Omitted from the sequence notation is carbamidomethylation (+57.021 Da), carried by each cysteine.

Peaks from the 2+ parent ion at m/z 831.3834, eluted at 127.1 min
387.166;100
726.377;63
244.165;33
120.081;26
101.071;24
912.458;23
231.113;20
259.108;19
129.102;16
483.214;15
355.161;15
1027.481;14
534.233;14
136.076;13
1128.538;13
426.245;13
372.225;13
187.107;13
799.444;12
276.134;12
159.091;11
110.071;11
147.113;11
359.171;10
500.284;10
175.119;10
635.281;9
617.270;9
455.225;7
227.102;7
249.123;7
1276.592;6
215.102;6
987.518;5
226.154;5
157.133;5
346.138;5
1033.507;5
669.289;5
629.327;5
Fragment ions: 147.113: y1 +K; 244.165: y2 +P; 372.225: y4 +GA; 500.284: y5 +Q; 629.327: y6 +E; 726.377: y7 +P; 912.458: y8 +W; 1027.481: y9 +D; 1128.538: y10 +T; 259.108: b2 +[Gln->pyro-Glu]-QF; 387.166: b3 +Q; 534.233: b4 +F; 635.281: b5 +T; 129.102: y1-H2O; 226.154: y2-H2O; 617.270: b5-H2O; 231.113: a2; 359.171: a3; 227.102: int. PE; 249.123: int. FT; 276.134: int. FQ; 355.161: int. PEQ; 101.071: immonium Q; 120.081: immonium F; 159.091: immonium W
Putative IDs: {"[Gln->pyro-Glu]-QFQFTDWPEQGAPK": "99%"}
Calculated monoisotopic mass: 1660.7522 Da | Share of listed intensity explained: 79% | Cleavages seen: 11 of 13 | Protein match: Receptor-type tyrosine-protein phosphatase S (Ptprs, B0V2N1) | Location: 1797-1810 | Stretches of unproven order: Q1-F2, G11-A12

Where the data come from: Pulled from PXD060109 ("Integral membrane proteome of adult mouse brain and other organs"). This sample is of Mus musculus origin. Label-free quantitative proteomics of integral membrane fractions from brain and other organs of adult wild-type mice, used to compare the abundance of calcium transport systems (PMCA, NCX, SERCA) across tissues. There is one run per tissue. Sample details: genotype: wild type; material: forebrain; extract: integral membrane fraction (carbonate-extracted); time: adult. The sample was digested using trypsin.